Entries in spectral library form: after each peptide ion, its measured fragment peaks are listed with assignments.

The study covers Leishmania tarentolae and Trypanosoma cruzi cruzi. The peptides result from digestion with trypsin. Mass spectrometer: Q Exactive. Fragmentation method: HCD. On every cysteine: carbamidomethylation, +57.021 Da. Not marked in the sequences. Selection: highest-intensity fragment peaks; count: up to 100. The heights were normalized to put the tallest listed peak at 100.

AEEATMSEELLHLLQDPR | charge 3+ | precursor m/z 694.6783
145.097 1
147.114 2
155.082 8
157.097 1
157.134 1
159.092 1
173.092 30 a2
175.119 8 y1
183.077 2 b2-18
183.113 2
187.144 3
201.087 32 b2
205.101 2 internal TM-28
210.026 1
233.095 2 internal TM
240.134 2
241.082 1 internal EE-18
242.150 1 internal LQ
246.126 2
251.150 1 internal LH
254.163 2 y2-18
255.144 2 y2-17
257.095 1
259.092 3 internal EE
261.156 2
272.172 100 y2
274.121 3
284.125 4
302.137 2 a3
312.119 2 b3-18
330.130 9 b3
346.125 2 internal SEE
395.156 1
401.166 2 b4
408.223 2
413.166 2
459.209 1 internal SEEL
484.201 1 b5-18
502.212 1 b5
515.259 2 y4
607.320 5
628.342 4 y5
678.314 1
709.356 1
720.405 2
725.387 2 y12^2
741.344 1
741.426 3 y6
790.907 1 y13^2
833.489 1
841.431 1 y14^2
876.954 1 y15^2
877.450 2 y15^2 iso1
878.494 8 y7
941.461 3 y16^2
941.976 1
953.476 1
962.535 1
991.572 4 y8
992.562 1
1048.517 1
1054.533 1
1091.582 1
1104.651 2 y9
1178.606 5
1208.557 2
1233.698 1 y10
1309.652 4
1355.623 1
1410.697 5
1449.777 1 y12
1481.731 3
1592.763 1
1610.770 3
Probability correct: 0.99